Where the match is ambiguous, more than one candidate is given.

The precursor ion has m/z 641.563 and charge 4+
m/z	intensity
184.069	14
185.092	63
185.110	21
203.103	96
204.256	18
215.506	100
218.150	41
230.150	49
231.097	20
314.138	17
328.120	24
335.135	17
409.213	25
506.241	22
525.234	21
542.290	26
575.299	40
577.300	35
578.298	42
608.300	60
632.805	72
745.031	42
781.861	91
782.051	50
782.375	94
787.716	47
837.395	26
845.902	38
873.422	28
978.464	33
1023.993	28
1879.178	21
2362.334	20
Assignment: KTTEGPSATKPDDKEQSKEMNNK (good)
PTMs: none; Backbone bonds with an ion: 7 of 22; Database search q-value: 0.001; Source protein: Microtubule-associated protein 6 (Map6, Q7TSJ2); Position in protein: 540-562; Observed mass: 2562.223 Da
Marked peaks: y13^2+ at 781.86, b2 at 230.15, y20^3+ at 745.03, y14^2+ at 845.90, y8 at 978.46, y18^2+ at 1023.99, b9 at 873.42, y14-NH3^2+ at 837.40, y4 at 506.24

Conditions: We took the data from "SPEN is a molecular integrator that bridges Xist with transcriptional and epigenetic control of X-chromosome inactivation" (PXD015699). The sample material stems from Mus musculus. The proteins underwent trypsin digestion. MS instrument: Q Exactive HF-X | fragmentation: HCD.